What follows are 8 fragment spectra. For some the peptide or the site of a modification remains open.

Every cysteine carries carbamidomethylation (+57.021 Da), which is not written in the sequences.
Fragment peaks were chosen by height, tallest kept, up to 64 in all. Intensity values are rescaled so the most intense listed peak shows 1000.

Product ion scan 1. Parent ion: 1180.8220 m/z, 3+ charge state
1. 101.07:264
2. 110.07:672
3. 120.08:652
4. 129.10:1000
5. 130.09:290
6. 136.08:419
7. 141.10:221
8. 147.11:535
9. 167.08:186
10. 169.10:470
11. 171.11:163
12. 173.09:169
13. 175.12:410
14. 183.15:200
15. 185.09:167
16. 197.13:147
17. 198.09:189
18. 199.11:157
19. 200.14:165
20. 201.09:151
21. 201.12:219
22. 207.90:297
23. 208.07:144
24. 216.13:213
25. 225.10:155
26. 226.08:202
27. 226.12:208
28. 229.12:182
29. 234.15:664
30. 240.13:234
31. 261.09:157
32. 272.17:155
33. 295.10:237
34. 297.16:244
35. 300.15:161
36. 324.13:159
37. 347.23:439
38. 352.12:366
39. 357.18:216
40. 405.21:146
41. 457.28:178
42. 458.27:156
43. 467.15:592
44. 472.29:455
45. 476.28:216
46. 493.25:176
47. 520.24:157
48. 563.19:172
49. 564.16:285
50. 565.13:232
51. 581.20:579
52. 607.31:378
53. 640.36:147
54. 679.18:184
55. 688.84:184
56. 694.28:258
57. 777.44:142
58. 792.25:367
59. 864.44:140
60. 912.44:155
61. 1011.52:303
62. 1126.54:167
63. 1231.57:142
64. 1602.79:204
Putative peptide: QNS(+79.97)GDNITAEAMSGYHT(+79.97)PEHLDFSGIMELSK isolated at M+1, 30%; alternatively QNS(+79.97)GDNIT(+79.97)AEAMSGYHTPEHLDFSGIMELSK isolated at M+1, 25%; alternatively QNS(+79.97)GDNITAEAMS(+79.97)GYHTPEHLDFSGIMELSK isolated at M+1, 20%; alternatively QNS(+79.97)GDNITAEAMSGY(+79.97)HTPEHLDFSGIMELSK isolated at M+1, 10%
The doubt is over which residue is modified.
Source protein: CreD protein (NCU03887, Q7RZE0)
Explained peaks for the leading candidate:
129.10,y1-H2O
110.07,H immonium
234.15,y2
120.08,F immonium
147.11,y1
347.23,y3
136.08,Y immonium
607.31,y5
792.25,b7-NH3
1011.52,y9
130.09,y1-NH3
101.07,a1
565.13,b5-NH3
201.12,int LS
476.28,y4
216.13,y2-H2O
1602.79,y14
226.08,b2-NH3
688.84,y12^2
679.18,b6-NH3
229.12,int LD
173.09,int TA
1126.54,y10
171.11,int GI
261.09,int ME
458.27,y4-H2O
225.10,b2-H2O
201.09,int AE
405.21,int FSGI
864.44,y8

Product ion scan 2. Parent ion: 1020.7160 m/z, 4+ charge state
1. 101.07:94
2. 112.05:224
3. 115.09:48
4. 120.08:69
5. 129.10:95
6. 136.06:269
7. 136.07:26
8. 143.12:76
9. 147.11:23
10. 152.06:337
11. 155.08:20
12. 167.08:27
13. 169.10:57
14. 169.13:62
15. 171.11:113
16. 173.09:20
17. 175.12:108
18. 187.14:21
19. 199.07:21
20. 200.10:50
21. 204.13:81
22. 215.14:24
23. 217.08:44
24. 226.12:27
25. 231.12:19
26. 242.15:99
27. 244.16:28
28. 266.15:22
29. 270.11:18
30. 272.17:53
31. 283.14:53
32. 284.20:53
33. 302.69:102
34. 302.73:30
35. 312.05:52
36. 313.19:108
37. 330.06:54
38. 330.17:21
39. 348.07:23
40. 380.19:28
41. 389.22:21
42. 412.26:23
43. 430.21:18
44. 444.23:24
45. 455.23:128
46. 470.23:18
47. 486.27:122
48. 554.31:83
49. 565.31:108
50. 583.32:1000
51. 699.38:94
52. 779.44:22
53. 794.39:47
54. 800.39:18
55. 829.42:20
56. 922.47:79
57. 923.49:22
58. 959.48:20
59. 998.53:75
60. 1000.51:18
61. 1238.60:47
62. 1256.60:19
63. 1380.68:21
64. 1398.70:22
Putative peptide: AVLQSNSEQSATLDTATLDTSNASNDQQNQS(+79.97)PVPPGQGK isolated at M+1, 60%; alternatively AVLQSNS(+79.97)EQSATLDTATLDTSNASNDQQNQSPVPPGQGK isolated at M+1, 5%
The doubt is over which residue is modified.
Explained peaks for the leading candidate:
583.32,y6
486.27,y5
171.11,b2
129.10,y1-H2O
101.07,Q immonium
204.13,y2
143.12,a2
283.14,int PGQ
284.20,b3
380.19,int PPGQ
412.26,b4
147.11,y1
779.44,y8
330.17,int TLD
389.22,y4

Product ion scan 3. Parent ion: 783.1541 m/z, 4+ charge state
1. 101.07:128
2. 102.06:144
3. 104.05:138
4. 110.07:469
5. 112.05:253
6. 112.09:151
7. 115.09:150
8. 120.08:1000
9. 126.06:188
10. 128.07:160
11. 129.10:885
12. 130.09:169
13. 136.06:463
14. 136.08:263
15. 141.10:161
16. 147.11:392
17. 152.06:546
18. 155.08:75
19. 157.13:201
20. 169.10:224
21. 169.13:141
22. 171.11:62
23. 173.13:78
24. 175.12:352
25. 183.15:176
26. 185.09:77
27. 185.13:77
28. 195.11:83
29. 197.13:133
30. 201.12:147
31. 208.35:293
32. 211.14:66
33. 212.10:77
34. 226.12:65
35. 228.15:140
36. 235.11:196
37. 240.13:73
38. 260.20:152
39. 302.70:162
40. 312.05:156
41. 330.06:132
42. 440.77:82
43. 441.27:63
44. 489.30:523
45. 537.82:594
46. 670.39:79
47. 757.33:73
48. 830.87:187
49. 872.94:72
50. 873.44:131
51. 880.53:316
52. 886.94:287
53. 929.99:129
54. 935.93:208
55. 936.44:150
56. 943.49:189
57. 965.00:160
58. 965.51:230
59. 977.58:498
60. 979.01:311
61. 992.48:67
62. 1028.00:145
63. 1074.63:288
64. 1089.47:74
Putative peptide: RAS(+79.97)EGGTMTTDIGRFPLLAPPPLHSVSLK isolated at M+1, 40%; alternatively RASEGGT(+79.97)MTTDIGRFPLLAPPPLHSVSLK isolated at M+1, 25%; alternatively RASEGGTMT(+79.97)TDIGRFPLLAPPPLHSVSLK isolated at M+1, 15%; alternatively RASEGGTMTT(+79.97)DIGRFPLLAPPPLHSVSLK isolated at M+1, 10%
The doubt is over which residue is modified.
Source protein: F-box domain-containing protein (NCU05581, Q7S6Y2)
Explained peaks for the leading candidate:
120.08,F immonium
129.10,y1-H2O
537.82,y10^2
489.30,y9^2
977.58,y9
110.07,H immonium
147.11,y1
880.53,y8
979.01,b19-H3PO4^2
1074.63,y10
886.94,b17-H3PO4^2
169.10,int AP
935.93,b17^2
157.13,int LA-CO
943.49,b18-H3PO4^2
830.87,b15^2
183.15,int PL-CO
130.09,y1-NH3
141.10,int AP-CO
260.20,y2
112.09,R-NH3 immonium
201.12,int SL
1028.00,b19^2
102.06,E immonium
228.15,b2
104.05,M immonium
195.11,int PP
440.77,y8^2
670.39,y6
173.13,int SL-CO
185.13,int LA
1089.47,b11-H3PO4
757.33,b14^2
992.48,b18^2
211.14,int PL
171.11,int IG

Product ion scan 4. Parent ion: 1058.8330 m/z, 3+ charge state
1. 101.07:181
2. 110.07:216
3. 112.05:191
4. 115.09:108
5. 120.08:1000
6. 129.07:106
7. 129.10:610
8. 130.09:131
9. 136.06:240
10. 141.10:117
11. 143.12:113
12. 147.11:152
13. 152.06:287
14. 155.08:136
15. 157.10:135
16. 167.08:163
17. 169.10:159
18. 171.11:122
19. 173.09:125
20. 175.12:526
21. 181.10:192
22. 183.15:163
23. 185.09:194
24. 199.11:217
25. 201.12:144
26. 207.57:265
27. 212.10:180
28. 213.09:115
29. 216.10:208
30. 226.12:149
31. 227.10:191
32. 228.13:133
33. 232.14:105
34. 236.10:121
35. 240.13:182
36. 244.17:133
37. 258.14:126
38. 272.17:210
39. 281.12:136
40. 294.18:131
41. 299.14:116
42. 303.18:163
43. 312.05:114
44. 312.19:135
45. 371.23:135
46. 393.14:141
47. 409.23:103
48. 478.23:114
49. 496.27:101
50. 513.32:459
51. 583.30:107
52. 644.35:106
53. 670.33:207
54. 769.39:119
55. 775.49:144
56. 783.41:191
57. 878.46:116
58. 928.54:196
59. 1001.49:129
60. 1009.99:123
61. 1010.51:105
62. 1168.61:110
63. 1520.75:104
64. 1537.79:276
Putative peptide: QDS(+79.97)PIGGSPNPSSALFPSNAGNTILSSSPHR isolated at M+2, 50%; alternatively QDSPIGGS(+79.97)PNPSSALFPSNAGNTILSSSPHR isolated at M+2, 30%
The doubt is over which residue is modified.
Explained peaks for the leading candidate:
120.08,F immonium
175.12,y1
1537.79,y15
110.07,H immonium
216.10,a2
670.33,y6
783.41,y7
101.07,a1
228.13,int IGG
769.39,y15^2
299.14,int SPN
1168.61,y11
583.30,y5
1520.75,y15-NH3
409.23,y3
496.27,y4

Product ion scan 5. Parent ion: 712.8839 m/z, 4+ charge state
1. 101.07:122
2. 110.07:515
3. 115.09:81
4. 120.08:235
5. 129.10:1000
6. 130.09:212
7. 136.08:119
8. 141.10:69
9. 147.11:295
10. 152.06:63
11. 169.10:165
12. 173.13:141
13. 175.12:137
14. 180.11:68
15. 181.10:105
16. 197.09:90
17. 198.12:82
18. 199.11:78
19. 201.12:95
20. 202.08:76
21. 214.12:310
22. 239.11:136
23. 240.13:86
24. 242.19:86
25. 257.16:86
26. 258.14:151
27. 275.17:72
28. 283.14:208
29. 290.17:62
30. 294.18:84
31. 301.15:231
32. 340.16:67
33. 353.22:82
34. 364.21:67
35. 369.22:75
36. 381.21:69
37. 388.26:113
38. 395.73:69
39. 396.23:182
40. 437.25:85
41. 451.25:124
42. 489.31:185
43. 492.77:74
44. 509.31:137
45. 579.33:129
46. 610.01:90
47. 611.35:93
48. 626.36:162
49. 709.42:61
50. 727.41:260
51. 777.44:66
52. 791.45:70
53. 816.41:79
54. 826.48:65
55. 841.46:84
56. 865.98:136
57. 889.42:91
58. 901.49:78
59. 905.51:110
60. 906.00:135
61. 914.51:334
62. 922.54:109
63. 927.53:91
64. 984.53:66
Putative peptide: VNSLKS(+79.97)PTLPPVREPPQTVTHTLQK isolated at M+1, 80%; alternatively VNS(+79.97)LKSPTLPPVREPPQTVTHTLQK isolated at M+1, 15%
The doubt is over which residue is modified.
Source protein: Sec7 domain-containing protein (NCU02347, Q7S408)
Explained peaks for the leading candidate:
129.10,y1-H2O
110.07,H immonium
914.51,y16^2
214.12,b2
147.11,y1
727.41,y6
301.15,b3
130.09,y1-NH3
283.14,b3-H2O
489.31,y4
396.23,b4-H2O
626.36,y5
258.14,y2-NH3
173.13,int SL-CO
865.98,y15^2
239.11,int TH
906.00,y16-NH3^2
579.33,int PPVRE
101.07,Q immonium
388.26,y3
905.51,y16-H2O^2
922.54,b9-H3PO4
181.10,int PT-H2O
201.12,int SL
611.35,b6-H3PO4
927.53,y8
889.42,b8-H2O
197.09,b2-NH3
610.01,y16^3
242.19,int LK
257.16,y2-H2O
294.18,int PPV
199.11,int PT
202.08,int NS
275.17,y2
340.16,int THT
364.21,y6^2
826.48,y7

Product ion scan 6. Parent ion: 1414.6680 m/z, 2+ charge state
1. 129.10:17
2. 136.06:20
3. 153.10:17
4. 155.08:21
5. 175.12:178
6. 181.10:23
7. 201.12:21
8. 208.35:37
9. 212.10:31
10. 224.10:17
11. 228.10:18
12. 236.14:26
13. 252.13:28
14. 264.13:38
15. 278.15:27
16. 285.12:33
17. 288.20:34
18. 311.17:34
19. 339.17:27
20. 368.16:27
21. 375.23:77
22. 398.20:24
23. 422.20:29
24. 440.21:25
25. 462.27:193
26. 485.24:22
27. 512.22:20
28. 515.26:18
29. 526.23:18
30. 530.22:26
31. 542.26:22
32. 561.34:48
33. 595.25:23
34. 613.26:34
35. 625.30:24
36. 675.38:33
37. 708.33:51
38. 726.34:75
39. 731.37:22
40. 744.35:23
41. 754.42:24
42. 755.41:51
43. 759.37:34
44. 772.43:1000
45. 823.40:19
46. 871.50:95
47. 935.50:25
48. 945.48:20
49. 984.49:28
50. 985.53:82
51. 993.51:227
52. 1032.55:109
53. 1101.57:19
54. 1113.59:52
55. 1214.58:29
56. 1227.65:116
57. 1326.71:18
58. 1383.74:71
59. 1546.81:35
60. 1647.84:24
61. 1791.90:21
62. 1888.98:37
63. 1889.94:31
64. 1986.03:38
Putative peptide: ISGTGSGTT(+79.97)PPGSTYGVNQNVPNVSSLR isolated at M+1, 50%; alternatively ISGTGS(+79.97)GTTPPGSTYGVNQNVPNVSSLR isolated at M+1, 20%; alternatively ISGTGSGT(+79.97)TPPGSTYGVNQNVPNVSSLR isolated at M+1, 15%; alternatively ISGT(+79.97)GSGTTPPGSTYGVNQNVPNVSSLR isolated at M+1, 10%
The doubt is over which residue is modified.
Source protein: BAR domain-containing protein (NCU01068, Q1K8A1)
Explained peaks for the leading candidate:
772.43,y7
993.51,y19^2
462.27,y4
175.12,y1
1227.65,y11
871.50,y8
985.53,y9
375.23,y3
1383.74,y13
1113.59,y10
755.41,y7-NH3
561.34,y5
1986.03,y19
1888.98,y18
1546.81,y14
288.20,y2
311.17,int NVP
675.38,y6
212.10,int PN
252.13,int PPG
984.49,y19-H2O^2
339.17,int PPGS
440.21,int PPGST
1647.84,y15
754.42,y7-H2O
398.20,b5-H2O
744.35,b9-H3PO4
542.26,b7-H2O
485.24,b6-H2O
201.12,b2
1791.90,y17
155.08,int PG
1326.71,y12

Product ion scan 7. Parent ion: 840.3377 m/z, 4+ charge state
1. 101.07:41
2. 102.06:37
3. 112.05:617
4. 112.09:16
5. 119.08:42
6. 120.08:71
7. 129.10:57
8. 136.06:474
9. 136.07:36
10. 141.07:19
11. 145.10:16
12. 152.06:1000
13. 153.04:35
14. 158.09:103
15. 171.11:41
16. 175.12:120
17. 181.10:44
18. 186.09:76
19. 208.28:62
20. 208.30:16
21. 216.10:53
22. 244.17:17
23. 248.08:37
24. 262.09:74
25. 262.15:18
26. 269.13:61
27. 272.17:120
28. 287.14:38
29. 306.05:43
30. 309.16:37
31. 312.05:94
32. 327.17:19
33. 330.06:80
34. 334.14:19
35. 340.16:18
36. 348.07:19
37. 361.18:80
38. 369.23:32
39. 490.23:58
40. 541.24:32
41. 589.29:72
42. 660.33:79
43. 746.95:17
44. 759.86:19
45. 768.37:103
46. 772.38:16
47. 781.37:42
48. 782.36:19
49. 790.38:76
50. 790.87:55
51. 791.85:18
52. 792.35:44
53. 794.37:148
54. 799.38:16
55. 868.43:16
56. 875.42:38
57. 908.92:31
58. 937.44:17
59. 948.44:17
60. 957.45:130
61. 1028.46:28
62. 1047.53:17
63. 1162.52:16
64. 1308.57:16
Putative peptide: NATATN(+0.98)DNDDS(+79.97)DEPTQPGRDDATSQAVEGER isolated at M+1, 35%; alternatively NATATNDN(+0.98)DDS(+79.97)DEPTQPGRDDATSQAVEGER isolated at M+1, 35%; alternatively NATATNDNDDS(+79.97)DEPTQPGRDDATSQAVEGER isolated at M+2, 10%; alternatively NATAT(+79.97)NDNDDSDEPTQPGRDDATSQAVEGER isolated at M+2, 10%
Source protein: Nitrogen assimilation transcription factor nit-4 (nit-4, P28349)
Explained peaks for the leading candidate:
794.37,y15^2
957.45,y18^2
175.12,y1
158.09,a2
361.18,y3
660.33,y6
186.09,b2
589.29,y5
269.13,b3-H2O
490.23,y4
181.10,y3^2
101.07,Q immonium
875.42,y8
287.14,b3
309.16,int PTQ-H2O
102.06,E immonium
541.24,int PGRDD
908.92,y17^2
327.17,int PTQ
340.16,b4-H2O
948.44,y18-H2O^2
112.09,R-NH3 immonium

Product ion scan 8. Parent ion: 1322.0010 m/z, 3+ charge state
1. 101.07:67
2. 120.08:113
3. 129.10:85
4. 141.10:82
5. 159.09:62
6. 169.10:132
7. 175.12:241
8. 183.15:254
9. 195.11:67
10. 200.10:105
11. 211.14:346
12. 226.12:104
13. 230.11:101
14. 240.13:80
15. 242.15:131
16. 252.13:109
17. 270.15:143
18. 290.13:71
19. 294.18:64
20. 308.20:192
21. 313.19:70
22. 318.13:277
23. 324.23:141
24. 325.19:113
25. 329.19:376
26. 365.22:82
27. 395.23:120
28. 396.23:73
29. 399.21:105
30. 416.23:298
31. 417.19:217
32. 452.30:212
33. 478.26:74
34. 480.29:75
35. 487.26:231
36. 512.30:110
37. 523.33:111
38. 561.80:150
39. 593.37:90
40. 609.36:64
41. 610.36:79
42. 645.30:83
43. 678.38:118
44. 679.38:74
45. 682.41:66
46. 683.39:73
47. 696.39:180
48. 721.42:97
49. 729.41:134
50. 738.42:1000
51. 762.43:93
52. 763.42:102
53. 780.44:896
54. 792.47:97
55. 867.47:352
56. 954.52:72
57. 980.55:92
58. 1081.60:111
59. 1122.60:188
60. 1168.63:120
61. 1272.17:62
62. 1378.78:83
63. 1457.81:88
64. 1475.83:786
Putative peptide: MWVVESAS(+79.97)PSPSAPATPLLQASSLPPLSTLSPPVASPGR isolated at M+1, 55%; alternatively MWVVESASPS(+79.97)PSAPATPLLQASSLPPLSTLSPPVASPGR isolated at M+1, 15%; alternatively MWVVES(+79.97)ASPSPSAPATPLLQASSLPPLSTLSPPVASPGR isolated at M+1, 10%
The doubt is over which residue is modified.
Explained peaks for the leading candidate:
738.42,y15^2
780.44,y8
1475.83,y15
329.19,y3
867.47,y9
211.14,int PL
416.23,y4
318.13,b2
183.15,int PL-CO
175.12,y1
487.26,y5
417.19,b3
308.20,int LPP
270.15,int PAT
324.23,int PLL
729.41,y15-H2O^2
169.10,int AP
242.15,int LQ
1168.63,y12
395.23,int SLPP
523.33,int PLLQA
1081.60,y11
252.13,int PAT-H2O
200.10,y4-NH3^2
763.42,y8-H2O iso1
762.43,y8-H2O
980.55,y10
593.37,int PATPLL
1457.81,y15-H2O
645.30,b5
1378.78,y14
365.22,int PPVA
141.10,int AP-CO
240.13,int APA
610.36,int PPLSTL iso1
480.29,int PATPL
683.39,y7
290.13,a2
313.19,int LQA
101.07,Q immonium
195.11,int PP
294.18,int PPV
609.36,int PPLSTL
159.09,W immonium

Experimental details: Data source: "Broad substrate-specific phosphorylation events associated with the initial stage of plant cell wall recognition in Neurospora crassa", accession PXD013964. The sample is from Neurospora crassa. Protease for the digest: trypsin. MS/MS acquired on Q Exactive.